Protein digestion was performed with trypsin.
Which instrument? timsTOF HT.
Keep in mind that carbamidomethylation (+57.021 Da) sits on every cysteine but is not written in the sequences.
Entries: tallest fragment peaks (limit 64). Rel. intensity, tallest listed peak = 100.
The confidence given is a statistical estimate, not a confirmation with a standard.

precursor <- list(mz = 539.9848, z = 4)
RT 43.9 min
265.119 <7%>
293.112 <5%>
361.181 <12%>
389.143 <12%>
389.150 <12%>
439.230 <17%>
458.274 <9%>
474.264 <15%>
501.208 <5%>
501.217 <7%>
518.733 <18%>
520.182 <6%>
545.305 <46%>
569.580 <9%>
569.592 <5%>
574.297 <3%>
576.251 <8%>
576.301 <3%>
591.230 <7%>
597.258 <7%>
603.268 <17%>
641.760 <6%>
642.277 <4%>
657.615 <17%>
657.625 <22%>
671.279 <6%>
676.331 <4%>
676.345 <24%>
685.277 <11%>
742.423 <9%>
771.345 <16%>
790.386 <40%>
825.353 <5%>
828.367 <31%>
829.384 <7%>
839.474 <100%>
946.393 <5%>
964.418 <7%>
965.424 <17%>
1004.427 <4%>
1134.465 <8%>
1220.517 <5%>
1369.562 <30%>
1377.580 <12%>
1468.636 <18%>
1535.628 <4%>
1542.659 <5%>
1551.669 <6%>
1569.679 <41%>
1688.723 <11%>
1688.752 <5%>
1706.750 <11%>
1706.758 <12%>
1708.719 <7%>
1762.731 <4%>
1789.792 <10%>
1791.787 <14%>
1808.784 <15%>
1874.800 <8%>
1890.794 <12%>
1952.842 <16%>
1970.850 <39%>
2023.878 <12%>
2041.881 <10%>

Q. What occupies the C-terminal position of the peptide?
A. R, that is, arginine.

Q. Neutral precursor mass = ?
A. A neutral mass of 2155.910 Da follows from (m/z − 1.00728) × 4.

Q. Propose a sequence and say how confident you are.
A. DAYTHTVSMDAHGSNMTYR (very strong)

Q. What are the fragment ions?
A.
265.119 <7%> internal YT
293.112 <5%> unknown
361.181 <12%> unknown
389.143 <12%> unknown
389.150 <12%> unknown
439.230 <17%> y3
458.274 <9%> unknown
474.264 <15%> unknown
501.208 <5%> unknown
501.217 <7%> unknown
518.733 <18%> y9++
520.182 <6%> unknown
545.305 <46%> unknown
569.580 <9%> y15+++
569.592 <5%> unknown
574.297 <3%> unknown
576.251 <8%> y10++
576.301 <3%> unknown
591.230 <7%> unknown
597.258 <7%> unknown
603.268 <17%> y16+++
641.760 <6%> y11++
642.277 <4%> unknown
657.615 <17%> unknown
657.625 <22%> y17+++
671.279 <6%> b6-H2O
676.331 <4%> unknown
676.345 <24%> unknown
685.277 <11%> y12++
742.423 <9%> unknown
771.345 <16%> y6
790.386 <40%> unknown
825.353 <5%> unknown
828.367 <31%> y7
829.384 <7%> unknown
839.474 <100%> unknown
946.393 <5%> unknown
964.418 <7%> unknown
965.424 <17%> y8
1004.427 <4%> unknown
1134.465 <8%> y10-NH3
1220.517 <5%> unknown
1369.562 <30%> y12
1377.580 <12%> unknown
1468.636 <18%> y13
1535.628 <4%> unknown
1542.659 <5%> unknown
1551.669 <6%> y14-H2O
1569.679 <41%> y14
1688.723 <11%> y15-H2O
1688.752 <5%> unknown
1706.750 <11%> y15
1706.758 <12%> unknown
1708.719 <7%> unknown
1762.731 <4%> unknown
1789.792 <10%> y16-H2O
1791.787 <14%> unknown
1808.784 <15%> unknown
1874.800 <8%> unknown
1890.794 <12%> unknown
1952.842 <16%> y17-H2O
1970.850 <39%> y17
2023.878 <12%> y18-H2O
2041.881 <10%> y18

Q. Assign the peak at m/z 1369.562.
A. Peak at m/z 1369.562, assigned y12: the last 12 residues (SMDAHGSNMTYR), charge 1+.

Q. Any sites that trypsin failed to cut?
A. No.

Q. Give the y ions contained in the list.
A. y3, y6, y7, y8, y9, y10, y11, y12, y13, y14, y15, y16, y17 and y18.